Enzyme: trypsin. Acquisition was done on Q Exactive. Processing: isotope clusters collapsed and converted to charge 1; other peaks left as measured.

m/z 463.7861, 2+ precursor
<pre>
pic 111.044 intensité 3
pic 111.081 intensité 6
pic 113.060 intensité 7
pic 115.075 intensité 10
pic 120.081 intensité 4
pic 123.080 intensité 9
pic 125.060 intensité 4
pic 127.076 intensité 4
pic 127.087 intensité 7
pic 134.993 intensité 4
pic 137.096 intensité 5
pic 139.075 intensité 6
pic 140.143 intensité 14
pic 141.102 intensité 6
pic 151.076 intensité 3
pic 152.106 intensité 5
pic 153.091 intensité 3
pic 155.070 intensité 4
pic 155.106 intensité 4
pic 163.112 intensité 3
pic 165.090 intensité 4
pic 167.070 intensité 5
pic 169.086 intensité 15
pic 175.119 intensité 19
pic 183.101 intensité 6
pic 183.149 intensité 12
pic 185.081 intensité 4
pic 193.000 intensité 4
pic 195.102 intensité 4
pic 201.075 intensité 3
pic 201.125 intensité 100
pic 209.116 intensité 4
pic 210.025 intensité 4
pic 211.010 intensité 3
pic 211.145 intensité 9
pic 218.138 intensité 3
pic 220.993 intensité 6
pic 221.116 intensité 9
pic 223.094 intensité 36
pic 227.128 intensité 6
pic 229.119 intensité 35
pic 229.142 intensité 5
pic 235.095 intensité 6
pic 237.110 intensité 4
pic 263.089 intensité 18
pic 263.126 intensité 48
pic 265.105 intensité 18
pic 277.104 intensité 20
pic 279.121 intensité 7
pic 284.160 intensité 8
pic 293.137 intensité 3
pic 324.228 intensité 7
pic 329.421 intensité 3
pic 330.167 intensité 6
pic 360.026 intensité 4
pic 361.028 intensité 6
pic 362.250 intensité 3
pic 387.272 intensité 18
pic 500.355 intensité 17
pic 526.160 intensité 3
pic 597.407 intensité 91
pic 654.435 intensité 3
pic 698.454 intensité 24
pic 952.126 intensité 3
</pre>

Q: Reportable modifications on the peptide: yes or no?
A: Modifications to report: none.

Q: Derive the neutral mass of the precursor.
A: 925.558 Da, calculated as (m/z − 1.00728) × 2.

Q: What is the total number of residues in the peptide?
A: The peptide has 8 residues.

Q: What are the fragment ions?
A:
175.119,y1
387.272,y3
500.355,y4
597.407,y5
698.454,y6
229.119,b2
330.167,b3
201.125,a2
183.149,internal-PL-CO
211.145,internal-PL
324.228,internal-PLI

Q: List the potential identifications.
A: DLTPLIVR (prob. 0.98)

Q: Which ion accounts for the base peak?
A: The m/z 201.125 peak is a2, meaning the first 2 residues (DL), charge 1+, minus CO.

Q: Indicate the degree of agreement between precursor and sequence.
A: Compared with the calculated m/z (463.7871), the error amounts to -2.2 ppm.

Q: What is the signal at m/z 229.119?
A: It is b2 at m/z 229.119: the first 2 residues (DL), charge 1+.

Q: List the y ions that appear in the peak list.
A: y1, y3, y4, y5 and y6.